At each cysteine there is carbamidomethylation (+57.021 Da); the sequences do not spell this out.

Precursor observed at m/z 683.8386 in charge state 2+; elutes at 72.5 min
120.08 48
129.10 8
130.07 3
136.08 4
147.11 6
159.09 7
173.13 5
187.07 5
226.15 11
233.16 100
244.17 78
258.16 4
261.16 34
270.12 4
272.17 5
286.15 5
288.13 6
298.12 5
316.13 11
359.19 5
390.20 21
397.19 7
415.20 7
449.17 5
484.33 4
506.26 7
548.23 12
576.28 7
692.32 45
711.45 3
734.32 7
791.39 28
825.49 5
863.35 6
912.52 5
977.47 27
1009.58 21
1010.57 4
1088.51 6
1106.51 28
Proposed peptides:
* FIEWVGEFDPK [99%]
PTMs: none; Error: +1.6 ppm; Cleavages seen: 8 of 10
Peaks accounted for:
  120.08 imm F
  129.10 y1-H2O
  147.11 y1
  159.09 imm W
  187.07 internal-GE
  226.15 y2-H2O
  233.16 a2
  244.17 y2
  261.16 b2
  288.13 internal-EW-CO
  316.13 internal-EW
  359.19 y3
  390.20 b3
  397.19 internal-EWV-H2O
  415.20 internal-EWV
  449.17 internal-GEFD
  506.26 y4
  576.28 b4
  692.32 y6
  791.39 y7
  977.47 y8
  1088.51 y9-H2O
  1106.51 y9

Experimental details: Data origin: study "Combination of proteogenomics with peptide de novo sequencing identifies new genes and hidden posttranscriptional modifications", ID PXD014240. The sample was taken from Sordaria macrospora. Sample conditions: strain: R19027 (wild type); genotype: wild type; genome: PRJNA391581; material: mycelium; time: 7 days; medium: BMM liquid medium; method: trypsin digestion, pH 8. The digesting enzyme was trypsin.